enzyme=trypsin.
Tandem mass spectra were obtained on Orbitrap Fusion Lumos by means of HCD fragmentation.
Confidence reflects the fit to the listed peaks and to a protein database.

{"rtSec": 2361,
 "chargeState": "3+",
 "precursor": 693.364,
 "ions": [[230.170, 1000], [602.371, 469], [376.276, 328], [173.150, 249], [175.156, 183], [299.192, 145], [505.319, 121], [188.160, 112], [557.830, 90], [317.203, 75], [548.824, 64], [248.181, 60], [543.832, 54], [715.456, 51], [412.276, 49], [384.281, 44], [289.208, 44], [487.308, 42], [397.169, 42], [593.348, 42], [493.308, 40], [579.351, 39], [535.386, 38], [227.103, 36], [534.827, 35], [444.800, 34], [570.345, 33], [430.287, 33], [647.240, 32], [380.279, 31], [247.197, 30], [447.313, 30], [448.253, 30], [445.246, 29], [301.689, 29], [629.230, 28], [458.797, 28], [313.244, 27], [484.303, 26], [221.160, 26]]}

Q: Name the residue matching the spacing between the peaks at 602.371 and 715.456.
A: The gap comes to 113.085. The residue that fits is leucine or isoleucine (L/I), residue mass 113.084.

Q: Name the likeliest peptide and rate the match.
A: [TMT6plex]-S[Phospho]LK[TMT6plex]ES[Phospho]EALPEK[TMT6plex]
Match confidence: very high

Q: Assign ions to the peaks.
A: 230.170 [tag ion], 602.371 [y3], 376.276 [y1], 505.319 [y2], 715.456 [y4], 412.276 [b2-H3PO4], 487.308 [y2-H2O], 397.169 [b1], 301.689 [y3(2+)]